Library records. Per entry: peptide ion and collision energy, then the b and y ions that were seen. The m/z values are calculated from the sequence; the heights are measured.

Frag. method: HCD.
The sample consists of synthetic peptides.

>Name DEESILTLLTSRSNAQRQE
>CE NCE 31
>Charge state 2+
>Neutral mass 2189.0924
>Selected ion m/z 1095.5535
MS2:
  245.077 = 300 (b2)
  276.119 = 200 (y2)
  374.119 = 500 (b3)
  432.220 = 400 (y3)
  461.151 = 900 (b4)
  560.279 = 400 (y4)
  574.235 = 500 (b5)
  631.316 = 300 (y5)
  687.320 = 400 (b6)
  701.873 = 200 (y12^2)
  745.359 = 200 (y6)
  788.367 = 300 (b7)
  808.939 = 300 (y14^2)
  832.391 = 800 (y7)
  865.481 = 300 (y15^2)
  901.451 = 200 (b8)
  908.997 = 2800 (y16^2)
  957.998 = 2300 (b17^2)
  973.519 = 3301 (y17^2)
  1014.535 = 200 (b9)
  1022.027 = 2000 (b18^2)
  1038.040 = 10000 (y18^2)
  1115.583 = 100 (b10)
  1358.716 = 300 (b12)
  1559.791 = 200 (b14)
$$$$

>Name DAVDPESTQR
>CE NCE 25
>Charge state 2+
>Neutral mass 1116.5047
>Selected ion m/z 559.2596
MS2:
  175.119 = 200 (y1)
  187.071 = 5498 (b2)
  286.140 = 3201 (b3)
  303.178 = 100 (y2)
  359.180 = 5898 (y6^2)
  401.167 = 2900 (b4)
  404.225 = 200 (y3)
  416.693 = 1600 (y7^2)
  466.228 = 1000 (y8^2)
  491.257 = 600 (y4)
  620.300 = 400 (y5)
  717.353 = 10000 (y6)
  832.380 = 6699 (y7)
  931.448 = 900 (y8)
$$$$

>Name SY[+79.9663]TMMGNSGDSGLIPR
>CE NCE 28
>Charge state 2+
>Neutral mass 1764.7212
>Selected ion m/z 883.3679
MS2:
  175.119 = 700 (y1)
  272.172 = 7500 (y2)
  331.069 = 2500 (b2)
  385.256 = 1700 (y3)
  432.117 = 5000 (b3)
  555.361 = 600 (y5)
  563.157 = 2600 (b4)
  642.393 = 2200 (y6)
  694.198 = 800 (b5)
  757.420 = 300 (y7)
  814.442 = 1801 (y8)
  901.474 = 3000 (y9)
  1015.517 = 2100 (y10)
  1072.538 = 10000 (y11)
  1203.579 = 5298 (y12)
  1334.619 = 1899 (y13)
  1435.667 = 1300 (y14)
$$$$

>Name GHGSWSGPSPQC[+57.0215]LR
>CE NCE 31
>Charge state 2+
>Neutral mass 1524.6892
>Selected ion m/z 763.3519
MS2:
  175.119 = 1899 (y1)
  195.088 = 10000 (b2)
  252.109 = 3999 (b3)
  288.203 = 700 (y2)
  339.141 = 2400 (b4)
  448.234 = 500 (y3)
  525.220 = 1300 (b5)
  612.253 = 1100 (b6)
  669.274 = 500 (b7)
  673.345 = 2300 (y5)
  734.841 = 1200 (y13^2)
  853.359 = 500 (b9)
  857.430 = 3501 (y7)
  914.451 = 6499 (y8)
  1001.483 = 6899 (y9)
  1187.563 = 3101 (y10)
  1274.595 = 2700 (y11)
  1331.616 = 7300 (y12)
$$$$

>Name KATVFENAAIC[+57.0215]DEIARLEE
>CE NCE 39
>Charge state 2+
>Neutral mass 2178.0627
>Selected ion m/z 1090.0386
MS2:
  148.060 = 400 (y1)
  200.139 = 3799 (b2)
  301.187 = 3401 (b3)
  400.255 = 1801 (b4)
  546.288 = 1700 (y4)
  547.324 = 600 (b5)
  617.325 = 2600 (y5)
  676.366 = 800 (b6)
  730.409 = 4399 (y6)
  859.452 = 10000 (y7)
  932.484 = 800 (b9)
  974.479 = 2200 (y8)
  1134.510 = 4800 (y9)
  1247.594 = 3301 (y10)
  1318.631 = 3799 (y11)
  1389.668 = 2400 (y12)
  1503.711 = 1700 (y13)
$$$$

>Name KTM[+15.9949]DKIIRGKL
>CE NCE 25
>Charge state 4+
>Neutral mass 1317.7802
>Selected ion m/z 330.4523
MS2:
  132.102 = 889 (y1)
  233.834 = 222 (y6^3)
  276.532 = 444 (y7^3)
  293.705 = 1555 (y5^2)
  350.247 = 2666 (y6^2)
  363.886 = 667 (y9^3)
  396.569 = 222 (b10^3)
  397.569 = 10000 (y10^3)
  414.295 = 889 (y7^2)
  471.808 = 2000 (y8^2)
  473.319 = 1333 (y4)
  492.212 = 444 (b4)
  530.303 = 1333 (b9^2)
  545.326 = 1111 (y9^2)
  586.404 = 1555 (y5)
  699.488 = 444 (y6)
$$$$

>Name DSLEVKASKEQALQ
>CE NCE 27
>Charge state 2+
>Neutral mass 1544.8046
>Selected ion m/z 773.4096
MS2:
  147.076 = 3000 (y1)
  203.066 = 1400 (b2)
  260.160 = 1400 (y2)
  316.150 = 2200 (b3)
  331.198 = 400 (y3)
  445.193 = 10000 (b4)
  459.256 = 500 (y4)
  501.783 = 600 (y9^2)
  544.261 = 4700 (b5)
  551.317 = 800 (y10^2)
  588.299 = 500 (y5)
  608.314 = 1801 (b11^2)
  615.838 = 900 (y11^2)
  643.833 = 3000 (b12^2)
  672.380 = 1600 (y12^2)
  700.375 = 7402 (b13^2)
  715.896 = 1899 (y13^2)
  716.394 = 1300 (y6)
  743.393 = 3401 (b7)
  803.426 = 1700 (y7)
  830.425 = 2500 (b8)
  874.463 = 3401 (y8)
  958.520 = 800 (b9)
  1002.558 = 4199 (y9)
  1087.563 = 900 (b10)
  1101.626 = 1600 (y10)
  1215.622 = 1300 (b11)
  1286.659 = 800 (b12)
  1399.743 = 600 (b13)
$$$$

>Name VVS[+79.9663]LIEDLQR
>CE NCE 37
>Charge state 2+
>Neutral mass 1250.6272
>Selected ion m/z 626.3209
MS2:
  175.119 = 3000 (y1)
  199.144 = 2000 (b2)
  303.178 = 800 (y2)
  366.142 = 1100 (b3)
  387.211 = 200 (y6^2)
  416.262 = 5298 (y3)
  531.289 = 3899 (y4)
  660.331 = 10000 (y5)
  773.415 = 8701 (y6)
  886.499 = 2300 (y7)
  1053.498 = 800 (y8)
$$$$

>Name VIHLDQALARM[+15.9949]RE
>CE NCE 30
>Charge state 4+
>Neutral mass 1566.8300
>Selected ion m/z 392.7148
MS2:
  148.060 = 3635 (y1)
  213.160 = 227 (b2)
  264.478 = 114 (y6^3)
  289.668 = 795 (b5^2)
  304.162 = 341 (y2)
  339.671 = 1704 (y5^2)
  350.219 = 2954 (b3)
  353.698 = 227 (b6^2)
  389.216 = 227 (b7^2)
  396.213 = 3296 (y6^2)
  422.233 = 227 (b11^3)
  431.732 = 3865 (y7^2)
  451.197 = 341 (y3)
  452.566 = 10000 (y11^3)
  490.261 = 1932 (y12^3)
  495.761 = 2615 (y8^2)
  553.275 = 2842 (y9^2)
  578.330 = 7954 (b5)
  609.817 = 7388 (y10^2)
  678.346 = 1250 (y11^2)
  706.388 = 682 (b6)
  777.425 = 227 (b7)
$$$$

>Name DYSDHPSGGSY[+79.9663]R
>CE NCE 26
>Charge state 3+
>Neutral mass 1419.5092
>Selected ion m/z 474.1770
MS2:
  253.094 = 300 (y3^2)
  279.098 = 600 (b2)
  281.605 = 100 (y4^2)
  402.158 = 1000 (y7^2)
  470.687 = 1200 (y8^2)
  505.181 = 100 (y3)
  528.201 = 800 (y9^2)
  562.202 = 200 (y4)
  571.717 = 10000 (y10^2)
  619.224 = 400 (y5)
  653.248 = 500 (y11^2)
  706.256 = 500 (y6)
  803.308 = 2600 (y7)
$$$$

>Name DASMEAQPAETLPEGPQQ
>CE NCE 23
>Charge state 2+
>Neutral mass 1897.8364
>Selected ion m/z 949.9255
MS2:
  147.076 = 2000 (y1)
  274.103 = 400 (b3)
  372.188 = 1600 (y3)
  429.209 = 1500 (y4)
  534.186 = 900 (b5)
  605.224 = 1100 (b6)
  655.305 = 10000 (y6)
  733.282 = 2700 (b7)
  768.389 = 1200 (y7)
  869.436 = 600 (y8)
  1030.415 = 900 (b10)
  1166.569 = 5498 (y11)
  1244.546 = 900 (b12)
$$$$

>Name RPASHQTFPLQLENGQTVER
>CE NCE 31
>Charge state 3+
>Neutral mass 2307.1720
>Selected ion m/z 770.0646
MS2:
  175.119 = 3201 (y1)
  304.162 = 1100 (y2)
  339.178 = 2100 (b6^2)
  389.701 = 6699 (b7^2)
  403.230 = 600 (y3)
  412.230 = 600 (b4)
  463.236 = 6299 (b8^2)
  504.278 = 1400 (y4)
  511.762 = 4199 (b9^2)
  549.289 = 2800 (b5)
  568.304 = 2600 (b10^2)
  632.336 = 5098 (y5)
  677.348 = 1600 (b6)
  688.875 = 800 (b12^2)
  689.358 = 3501 (y6)
  692.365 = 1700 (y12^2)
  753.397 = 1300 (b13^2)
  778.395 = 2200 (b7)
  803.401 = 6001 (y7)
  925.464 = 10000 (b8)
  932.443 = 8398 (y8)
  1045.527 = 6802 (y9)
  1135.601 = 1300 (b10)
  1173.586 = 4399 (y10)
  1263.659 = 600 (b11)
  1286.670 = 1300 (y11)
  1383.723 = 4600 (y12)
  1896.956 = 500 (y16)
$$$$

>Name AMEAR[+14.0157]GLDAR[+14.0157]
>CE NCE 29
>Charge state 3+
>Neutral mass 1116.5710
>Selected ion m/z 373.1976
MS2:
  189.135 = 2000 (y1)
  203.085 = 600 (b2)
  260.172 = 10000 (y2)
  358.214 = 200 (y6^2)
  375.199 = 400 (y3)
  393.733 = 3501 (y7^2)
  458.254 = 9302 (y8^2)
  488.283 = 200 (y4)
  523.774 = 4099 (y9^2)
  545.304 = 1400 (y5)
  858.414 = 100 (b8)
$$$$